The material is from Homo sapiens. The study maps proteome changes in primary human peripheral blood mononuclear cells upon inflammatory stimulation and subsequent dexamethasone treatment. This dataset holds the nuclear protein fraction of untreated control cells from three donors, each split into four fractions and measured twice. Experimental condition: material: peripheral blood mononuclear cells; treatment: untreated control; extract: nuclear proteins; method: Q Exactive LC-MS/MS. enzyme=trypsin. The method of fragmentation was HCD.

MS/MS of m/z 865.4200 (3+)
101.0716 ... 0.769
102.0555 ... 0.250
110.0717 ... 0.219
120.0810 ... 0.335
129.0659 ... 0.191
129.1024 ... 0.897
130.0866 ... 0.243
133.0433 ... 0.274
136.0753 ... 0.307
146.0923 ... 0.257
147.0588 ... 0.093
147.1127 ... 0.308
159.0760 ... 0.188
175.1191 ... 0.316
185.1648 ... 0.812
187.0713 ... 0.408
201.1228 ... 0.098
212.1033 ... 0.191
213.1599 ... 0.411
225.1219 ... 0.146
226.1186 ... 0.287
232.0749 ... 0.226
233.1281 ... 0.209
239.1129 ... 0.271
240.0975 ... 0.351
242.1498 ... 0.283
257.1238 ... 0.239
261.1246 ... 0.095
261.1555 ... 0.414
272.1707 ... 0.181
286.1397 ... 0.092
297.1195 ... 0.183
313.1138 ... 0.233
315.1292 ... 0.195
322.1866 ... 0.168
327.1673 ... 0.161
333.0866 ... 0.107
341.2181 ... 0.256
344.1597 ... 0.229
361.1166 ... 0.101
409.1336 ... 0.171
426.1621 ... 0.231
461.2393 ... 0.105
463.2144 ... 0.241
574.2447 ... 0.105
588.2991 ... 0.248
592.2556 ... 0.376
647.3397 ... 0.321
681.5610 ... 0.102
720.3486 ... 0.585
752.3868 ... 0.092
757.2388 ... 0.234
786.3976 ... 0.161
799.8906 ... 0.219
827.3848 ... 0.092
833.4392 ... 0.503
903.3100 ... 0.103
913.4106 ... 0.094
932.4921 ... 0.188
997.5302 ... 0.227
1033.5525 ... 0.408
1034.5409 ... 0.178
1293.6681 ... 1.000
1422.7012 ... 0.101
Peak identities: {"immonium Q": 101.0716, "immonium E": 102.0555, "y1-H2O": 129.1024, "y1-NH3": 130.0866, "immonium C(cam)": 133.0433, "immonium Y": 136.0753, "y1": 147.1127, "a2": 185.1648, "b2": 213.1599, "y3": 261.1555, "internal IGD": 286.1397, "internal QGE-H2O": 297.1195, "internal QGE": 315.1292, "internal GDC[+57.0215]": 333.0866, "b3": 341.2181, "internal C[+57.0215]AE": 361.1166, "internal PYTV": 461.2393, "y5": 463.2144, "y6-H2O": 574.2447, "y6": 592.2556, "y12 2+": 647.3397, "y7": 720.3486, "y15 2+": 827.3848, "y8": 833.4392, "y17 2+": 913.4106, "y9": 932.4921, "y10": 1033.5525, "y12": 1293.6681, "y13": 1422.7012}
Peptide candidates:
1. VLQQGEIGDC[+57.0215]AEPYTVIKESDGGK at M+1: high, 90%
Calculated monoisotopic mass: 2592.2377 Da
Protein match: Dedicator of cytokinesis protein 8 (DOCK8, Q8NF50)
Neutral mass: 2593.238 Da (M+1 peak)